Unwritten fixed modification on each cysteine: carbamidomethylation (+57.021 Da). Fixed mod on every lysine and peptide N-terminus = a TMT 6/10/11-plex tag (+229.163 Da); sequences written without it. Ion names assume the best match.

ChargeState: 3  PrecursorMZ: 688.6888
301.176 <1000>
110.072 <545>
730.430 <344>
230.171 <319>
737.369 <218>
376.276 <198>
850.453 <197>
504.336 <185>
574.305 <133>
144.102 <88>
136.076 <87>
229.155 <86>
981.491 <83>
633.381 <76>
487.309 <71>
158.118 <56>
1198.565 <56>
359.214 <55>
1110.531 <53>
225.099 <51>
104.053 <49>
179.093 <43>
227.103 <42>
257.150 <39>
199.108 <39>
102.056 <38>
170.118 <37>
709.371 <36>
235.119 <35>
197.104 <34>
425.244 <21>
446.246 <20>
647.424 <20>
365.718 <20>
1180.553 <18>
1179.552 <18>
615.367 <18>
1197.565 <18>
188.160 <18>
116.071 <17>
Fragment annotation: y1 +K at 376.28; y2 +Q at 504.34; y3 +E at 633.38; y4 +P at 730.43; y4++ at 365.72; b1 +E at 359.21; b2 +S at 446.25; b3 +Q at 574.31; b4 +Y at 737.37; b5 +L at 850.45; b6 +M at 981.49; b7 +E at 1110.53; b8 +S at 1197.57; y2-NH3 at 487.31; y3-H2O at 615.37; y5-H2O++ at 425.24; b8-H2O at 1179.55; a4 at 709.37; int(SH-CO) at 197.10; int(PE-CO) at 199.11; int(SH) at 225.10; int(PE) at 227.10; int(HP) at 235.12; imm. E at 102.06; imm. M at 104.05; imm. H at 110.07; imm. Y at 136.08; intact tag at 230.17; b8-H2O isotope at 1180.55
Call: ESQYLMESHPEQK (0.99)
Modifications: only the fixed ones
Elemental formula: C84[13C]8H144N20[15N]2O29S
Calculated mass: 2063.0399 Da
Precursor mass error: +2.2 ppm
Share of listed intensity explained: 67%
Bond coverage: 12 of 12
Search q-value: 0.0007
Source protein: Spectrin beta chain, erythrocytic (Sptb, P15508)
Location: 1009-1021
Taxon: Mus musculus
Neutral mass: 2063.045 Da

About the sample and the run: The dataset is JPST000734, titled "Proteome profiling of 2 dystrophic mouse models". organism=Mus musculus. Conditions of this sample: strain: C57BL/6 background; material: tibialis anterior muscle; health: mixed: healthy and Duchenne muscular dystrophy models; time: 80 weeks of age; multiplexed genotypes: wild type, mdx, mdx52 (3 mice each); fraction: IEF fraction 60. Proteins were digested with trypsin. The instrument in this experiment was Q Exactive; ions were fragmented by HCD.